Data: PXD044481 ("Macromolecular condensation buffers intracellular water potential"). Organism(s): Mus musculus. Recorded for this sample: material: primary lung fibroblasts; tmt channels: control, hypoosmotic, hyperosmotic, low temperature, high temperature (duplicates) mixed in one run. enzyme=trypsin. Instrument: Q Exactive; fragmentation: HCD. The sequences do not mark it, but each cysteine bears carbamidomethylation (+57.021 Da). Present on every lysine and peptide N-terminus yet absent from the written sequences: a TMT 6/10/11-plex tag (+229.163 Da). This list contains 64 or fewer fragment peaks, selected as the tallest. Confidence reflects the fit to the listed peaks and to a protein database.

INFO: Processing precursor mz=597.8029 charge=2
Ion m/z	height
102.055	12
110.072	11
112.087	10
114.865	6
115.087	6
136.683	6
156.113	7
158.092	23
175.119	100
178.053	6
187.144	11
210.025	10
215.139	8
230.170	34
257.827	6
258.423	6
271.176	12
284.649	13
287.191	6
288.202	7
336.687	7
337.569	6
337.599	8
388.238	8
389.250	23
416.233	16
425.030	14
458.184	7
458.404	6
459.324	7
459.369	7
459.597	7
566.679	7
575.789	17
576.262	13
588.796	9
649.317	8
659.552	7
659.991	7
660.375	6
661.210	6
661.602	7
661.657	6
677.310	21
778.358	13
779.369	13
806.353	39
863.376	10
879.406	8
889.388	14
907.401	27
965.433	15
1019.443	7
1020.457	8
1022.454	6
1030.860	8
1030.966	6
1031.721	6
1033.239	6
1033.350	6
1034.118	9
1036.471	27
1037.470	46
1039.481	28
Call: GECTETLR (very high)
Precursor mass error: -0.1 ppm | Bonds covered: 7 of 7 | Neutral mass: 1193.591 Da | Order taken from the database: none
Fragment annotation: y1 at 175.119, b5 at 806.353, whole tag at 230.170, b6 at 907.401, y3 at 389.250, y1-NH3 at 158.092, b4 at 677.310, b2 at 416.233, b6-H2O at 889.388, b3 at 576.262, y6 at 779.369, a5 at 778.358, y2-NH3 at 271.176, imm. E at 102.055, imm. R-NH3 at 112.087, precursor-H2O++ at 588.796, a6 at 879.406, a4 at 649.317, a2 at 388.238, y2 at 288.202, b1 at 287.191